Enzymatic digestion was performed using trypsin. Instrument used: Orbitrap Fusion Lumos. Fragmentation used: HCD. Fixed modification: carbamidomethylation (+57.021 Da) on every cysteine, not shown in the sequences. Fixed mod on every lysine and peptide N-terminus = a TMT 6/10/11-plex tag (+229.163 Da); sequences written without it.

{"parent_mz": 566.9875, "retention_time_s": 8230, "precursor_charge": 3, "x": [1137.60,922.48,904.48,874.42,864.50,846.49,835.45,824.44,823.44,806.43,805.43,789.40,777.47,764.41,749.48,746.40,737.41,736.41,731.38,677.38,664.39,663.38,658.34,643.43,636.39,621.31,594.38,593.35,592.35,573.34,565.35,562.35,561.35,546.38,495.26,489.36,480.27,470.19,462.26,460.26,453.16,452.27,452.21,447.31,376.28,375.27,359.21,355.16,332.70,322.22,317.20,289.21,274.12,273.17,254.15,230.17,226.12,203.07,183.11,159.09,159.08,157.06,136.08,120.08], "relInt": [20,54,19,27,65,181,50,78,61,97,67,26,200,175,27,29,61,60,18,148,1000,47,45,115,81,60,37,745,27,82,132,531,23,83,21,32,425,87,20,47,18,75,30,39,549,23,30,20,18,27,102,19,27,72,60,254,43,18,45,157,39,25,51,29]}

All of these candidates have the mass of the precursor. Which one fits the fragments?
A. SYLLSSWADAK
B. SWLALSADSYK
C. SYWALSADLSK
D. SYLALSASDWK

Candidate D. Tally of matched b and y ions: 6 for A, 2 for B, 3 for C and 13 for D.

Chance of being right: 99%
Peak identities: imm. Y 136.08 | int(SA) 159.08 | imm. W 159.09 | int(SD) 203.07 | tag ion 230.17 | y2-NH3(2+) 273.17 | a1 289.21 | b1 317.20 | y1 376.28 | a2 452.27 | b2-H2O 462.26 | b2 480.27 | y2 562.35 | a3 565.35 | b3 593.35 | a4 636.39 | b4 664.39 | y3 677.38 | y4-H2O 746.40 | a5 749.48 | y4 764.41 | b5 777.47 | y5 835.45 | b6-H2O 846.49 | b6 864.50 | y6-H2O 904.48 | y6 922.48 | b9 1137.60